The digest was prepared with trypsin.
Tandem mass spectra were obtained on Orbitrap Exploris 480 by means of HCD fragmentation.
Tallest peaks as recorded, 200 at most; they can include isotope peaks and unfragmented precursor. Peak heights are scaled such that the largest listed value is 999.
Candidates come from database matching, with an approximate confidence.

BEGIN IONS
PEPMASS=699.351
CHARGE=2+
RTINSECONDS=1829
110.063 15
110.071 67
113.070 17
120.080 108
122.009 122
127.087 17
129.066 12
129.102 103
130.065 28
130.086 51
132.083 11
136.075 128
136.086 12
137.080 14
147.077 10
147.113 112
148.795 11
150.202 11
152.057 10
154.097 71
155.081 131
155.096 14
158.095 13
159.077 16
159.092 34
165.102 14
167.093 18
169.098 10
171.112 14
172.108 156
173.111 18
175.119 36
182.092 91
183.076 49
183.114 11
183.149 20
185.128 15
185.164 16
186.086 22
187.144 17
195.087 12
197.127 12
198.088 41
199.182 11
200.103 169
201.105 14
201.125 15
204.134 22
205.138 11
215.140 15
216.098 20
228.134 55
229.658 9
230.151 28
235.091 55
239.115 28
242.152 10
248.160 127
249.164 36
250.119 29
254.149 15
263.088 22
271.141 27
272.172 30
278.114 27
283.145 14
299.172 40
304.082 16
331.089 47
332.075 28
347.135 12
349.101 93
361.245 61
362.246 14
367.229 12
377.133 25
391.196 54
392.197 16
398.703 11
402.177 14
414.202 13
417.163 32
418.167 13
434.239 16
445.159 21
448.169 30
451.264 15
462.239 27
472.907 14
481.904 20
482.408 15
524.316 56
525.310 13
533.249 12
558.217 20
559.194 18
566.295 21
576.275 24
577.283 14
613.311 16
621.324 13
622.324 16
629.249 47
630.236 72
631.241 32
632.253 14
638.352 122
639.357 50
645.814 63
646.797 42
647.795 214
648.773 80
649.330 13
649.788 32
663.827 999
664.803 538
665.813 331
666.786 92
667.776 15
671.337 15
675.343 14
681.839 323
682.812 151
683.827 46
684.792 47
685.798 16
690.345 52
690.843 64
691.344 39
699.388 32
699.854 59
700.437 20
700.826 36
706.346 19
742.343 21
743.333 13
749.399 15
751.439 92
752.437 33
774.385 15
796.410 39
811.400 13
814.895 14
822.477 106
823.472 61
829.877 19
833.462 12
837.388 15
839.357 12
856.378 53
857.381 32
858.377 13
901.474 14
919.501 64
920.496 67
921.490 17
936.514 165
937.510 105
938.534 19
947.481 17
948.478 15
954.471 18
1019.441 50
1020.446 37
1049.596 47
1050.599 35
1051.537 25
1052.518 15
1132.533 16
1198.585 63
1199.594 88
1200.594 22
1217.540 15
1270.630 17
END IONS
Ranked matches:
1. QAC(mmts)LNAINYLTK - secure, 99%
Modified residues: methylthio (MMTS) blocking on C3
Molecular formula: C60H100N16O18S2
Theoretical neutral mass: 1396.6843 Da
Explained intensity: 38%
Neutral mass: 1396.687 Da
Order not fixed by the main ion series: Q1-A2
Fragment ions: y1-H2O = 129.102, y1-NH3 = 130.086, Y immonium = 136.075, Y immonium 13C = 137.080, y1 = 147.113, a2 = 172.108, a2 13C = 173.111, b2-H2O = 182.092, b2-NH3 = 183.076, b2 = 200.103, b2 13C = 201.105, y2-H2O = 230.151, y2 = 248.160, y2 13C = 249.164, int LNA = 299.172, b3-H2O = 331.089, b3-NH3 = 332.075, b3 = 349.101, y3 = 361.245, y3 13C = 362.246, int C(mmts)LN = 377.133, int INY = 391.196, int INY 13C = 392.197, b4-NH3 = 445.159, int AC(mmts)LN = 448.169, y4 = 524.316, y9(2+) = 525.310, b5-H2O = 558.217, b5-NH3 = 559.194, y5-NH3 = 621.324, b6-H2O = 629.249, b6-NH3 = 630.236, b6-NH3 13C = 631.241, y5 = 638.352, y5 13C = 639.357, precursor-H2O(2+) = 690.345, precursor-NH3(2+) = 690.843, precursor-NH3(2+) 13C = 691.344, b7-H2O = 742.343, y6 = 751.439, y6 13C = 752.437, y7 = 822.477, b8-H2O = 856.378, b8-H2O 13C = 857.381, b8-H2O 13C2 = 858.377, y8-NH3 = 919.501, y8-NH3 13C = 920.496, y8 = 936.514, y8 13C = 937.510, b9-H2O = 1019.441, b9-H2O 13C = 1020.446, y9 = 1049.596, y9 13C = 1050.599, b10-H2O = 1132.533, y10 = 1198.585, y10 13C = 1199.594, y10 13C2 = 1200.594